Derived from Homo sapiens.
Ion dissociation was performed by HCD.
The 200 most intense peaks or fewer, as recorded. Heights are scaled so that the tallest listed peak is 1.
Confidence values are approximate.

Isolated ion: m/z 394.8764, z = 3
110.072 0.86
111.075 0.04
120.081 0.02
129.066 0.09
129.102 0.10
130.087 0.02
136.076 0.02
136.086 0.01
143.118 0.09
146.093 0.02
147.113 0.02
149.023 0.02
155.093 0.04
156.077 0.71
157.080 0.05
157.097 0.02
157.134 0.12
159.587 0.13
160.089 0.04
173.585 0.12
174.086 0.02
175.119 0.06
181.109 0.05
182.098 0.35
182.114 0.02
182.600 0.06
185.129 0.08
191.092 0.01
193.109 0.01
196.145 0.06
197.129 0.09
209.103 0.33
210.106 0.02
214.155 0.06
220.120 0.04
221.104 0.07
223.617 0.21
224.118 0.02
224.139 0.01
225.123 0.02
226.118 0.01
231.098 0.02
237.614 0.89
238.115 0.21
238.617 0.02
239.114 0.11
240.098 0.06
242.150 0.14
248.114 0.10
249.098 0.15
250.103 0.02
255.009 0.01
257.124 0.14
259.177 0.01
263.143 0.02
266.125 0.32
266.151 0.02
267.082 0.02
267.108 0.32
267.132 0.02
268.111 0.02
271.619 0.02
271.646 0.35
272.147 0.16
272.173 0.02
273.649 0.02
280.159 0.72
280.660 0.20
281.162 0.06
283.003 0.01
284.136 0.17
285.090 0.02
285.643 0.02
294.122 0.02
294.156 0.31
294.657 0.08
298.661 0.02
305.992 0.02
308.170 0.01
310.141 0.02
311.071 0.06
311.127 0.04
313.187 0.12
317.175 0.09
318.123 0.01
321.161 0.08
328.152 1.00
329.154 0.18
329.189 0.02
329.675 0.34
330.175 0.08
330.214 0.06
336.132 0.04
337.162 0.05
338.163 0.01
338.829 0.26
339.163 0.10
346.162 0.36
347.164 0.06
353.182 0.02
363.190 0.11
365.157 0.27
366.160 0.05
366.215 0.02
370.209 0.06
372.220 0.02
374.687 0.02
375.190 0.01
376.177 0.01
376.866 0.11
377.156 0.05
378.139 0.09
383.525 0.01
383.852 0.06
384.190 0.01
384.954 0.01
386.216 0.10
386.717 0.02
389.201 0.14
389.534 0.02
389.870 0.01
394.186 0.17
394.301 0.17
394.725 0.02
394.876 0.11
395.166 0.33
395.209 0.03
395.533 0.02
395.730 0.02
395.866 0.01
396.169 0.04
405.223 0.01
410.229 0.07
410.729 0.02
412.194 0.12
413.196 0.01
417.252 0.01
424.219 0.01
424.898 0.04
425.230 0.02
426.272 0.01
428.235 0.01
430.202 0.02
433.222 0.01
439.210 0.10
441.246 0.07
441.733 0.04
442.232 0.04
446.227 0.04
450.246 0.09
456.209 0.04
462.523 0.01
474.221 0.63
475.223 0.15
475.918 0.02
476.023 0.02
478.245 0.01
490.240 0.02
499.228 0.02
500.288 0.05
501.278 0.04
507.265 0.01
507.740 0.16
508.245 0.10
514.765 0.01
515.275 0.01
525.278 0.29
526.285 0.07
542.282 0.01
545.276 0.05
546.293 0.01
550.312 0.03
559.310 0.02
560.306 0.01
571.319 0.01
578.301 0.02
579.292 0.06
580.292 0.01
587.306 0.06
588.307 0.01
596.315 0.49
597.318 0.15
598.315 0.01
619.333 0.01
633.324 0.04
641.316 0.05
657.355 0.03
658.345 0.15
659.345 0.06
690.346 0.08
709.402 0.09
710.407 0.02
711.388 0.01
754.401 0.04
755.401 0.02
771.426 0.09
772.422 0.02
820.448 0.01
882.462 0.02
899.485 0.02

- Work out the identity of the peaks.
  156.077 -> y1; 284.136 -> y2; 412.194 -> y3; 525.278 -> y4; 263.143 -> y4^2; 596.315 -> y5; 298.661 -> y5^2; 709.402 -> y6; 209.103 -> b2; 346.162 -> b3; 173.585 -> b3^2; 474.221 -> b4; 237.614 -> b4^2; 587.306 -> b5; 294.156 -> b5^2; 658.345 -> b6; 329.675 -> b6^2; 771.426 -> b7; 386.216 -> b7^2; 899.485 -> b8; 450.246 -> b8^2; 266.125 -> y2-18; 267.108 -> y2-17; 394.186 -> y3-18; 507.265 -> y4-18; 579.292 -> y5-17; 514.765 -> y9-17^2; 191.092 -> b2-18; 328.152 -> b3-18; 456.209 -> b4-18; 285.643 -> b5-17^2; 641.316 -> b6-17; 321.161 -> b6-17^2; 754.401 -> b7-17; 882.462 -> b8-17; 441.246 -> b8-18^2; 441.733 -> b8-17^2; 181.109 -> a2; 446.227 -> a4; 559.310 -> a5; 389.201 -> precursor-17^3; 394.876 -> precursor^3; 157.134 -> int. IA-28; 185.129 -> int. IA; 214.155 -> int. QI-28; 242.150 -> int. QI; 257.124 -> int. QQ; 313.187 -> int. QIA; 337.162 -> int. AHQ; 370.209 -> int. LQQ; 426.272 -> int. QIAL; 110.072 -> Imm-H; 111.075 -> Imm-H isotope; 157.080 -> y1 isotope; 174.086 -> b3^2 isotope; 182.114 -> a2 isotope; 210.106 -> b2 isotope; 238.115 -> b4^2 isotope; 238.617 -> b4^2 2nd isotope; 268.111 -> y2-17 isotope; 294.657 -> b5^2 isotope; 329.154 -> b3-18 isotope; 330.175 -> b6^2 isotope; 338.163 -> int. AHQ isotope; 347.164 -> b3 isotope; 386.717 -> b7^2 isotope; 389.534 -> precursor-17^3 isotope; 389.870 -> precursor-17^3 2nd isotope; 395.209 -> precursor^3 isotope; 413.196 -> y3 isotope; 442.232 -> b8-17^2 isotope; 475.223 -> b4 isotope; 526.285 -> y4 isotope; 580.292 -> y5-17 isotope; 588.307 -> b5 isotope; 597.318 -> y5 isotope; 659.345 -> b6 isotope; 710.407 -> y6 isotope; 755.401 -> b7-17 isotope

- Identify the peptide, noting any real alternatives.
  HAHQIALQQH
Confidence in the match: confident
Lower-ranked matches: none in contention

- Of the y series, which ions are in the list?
  y1, y2, y3, y4, y5 and y6.

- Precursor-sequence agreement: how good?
  Against the calculated m/z of 394.8757, the error is +1.7 ppm.

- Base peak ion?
  That's b3-18 at m/z 328.152, in other words the first 3 residues (HAH), charge 1+ after loss of water.